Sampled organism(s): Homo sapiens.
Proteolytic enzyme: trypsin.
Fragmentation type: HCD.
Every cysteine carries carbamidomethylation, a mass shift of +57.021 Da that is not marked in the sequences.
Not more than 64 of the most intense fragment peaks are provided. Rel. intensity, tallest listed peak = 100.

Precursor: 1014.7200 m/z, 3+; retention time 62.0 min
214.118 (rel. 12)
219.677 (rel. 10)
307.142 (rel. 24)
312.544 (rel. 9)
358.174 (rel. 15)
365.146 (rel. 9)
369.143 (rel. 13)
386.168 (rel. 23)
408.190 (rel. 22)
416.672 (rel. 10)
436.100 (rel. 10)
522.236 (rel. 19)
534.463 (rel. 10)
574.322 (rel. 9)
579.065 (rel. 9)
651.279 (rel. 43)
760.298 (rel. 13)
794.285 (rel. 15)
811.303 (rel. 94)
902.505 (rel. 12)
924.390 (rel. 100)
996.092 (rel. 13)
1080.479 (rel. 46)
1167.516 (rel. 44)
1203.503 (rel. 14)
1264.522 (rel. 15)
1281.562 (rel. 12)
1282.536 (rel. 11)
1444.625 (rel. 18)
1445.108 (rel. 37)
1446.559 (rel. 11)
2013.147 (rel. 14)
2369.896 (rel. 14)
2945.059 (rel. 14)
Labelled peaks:
- 307.14: y(2)+
- 408.19: y(3)+
- 522.24: y(4)+
- 651.28: y(5)+
- 811.30: y(6)+
- 924.39: y(7)+
- 1080.48: y(9)+
- 1167.52: y(10)+
- 1281.56: y(11)+
- 1444.63: y(12)+
- 214.12: b(2)+
- 386.17: b(4)+
- 760.30: b(7)+
- 794.29: y(6)-NH3+
- 1264.52: y(11)-NH3+
- 369.14: b(4)-NH3+
- 358.17: a(4)+
- 365.15: YNS internal
Best candidate: VNDGVCDCCDGTDEYNSGVICENTCK isolated at M+1
Est. probability: 0.90
Also possible: none found
PTMs: only the fixed ones | Molecular formula: C116H181N35O51S5 | Measured neutral mass: 3041.138 Da (M+1 peak)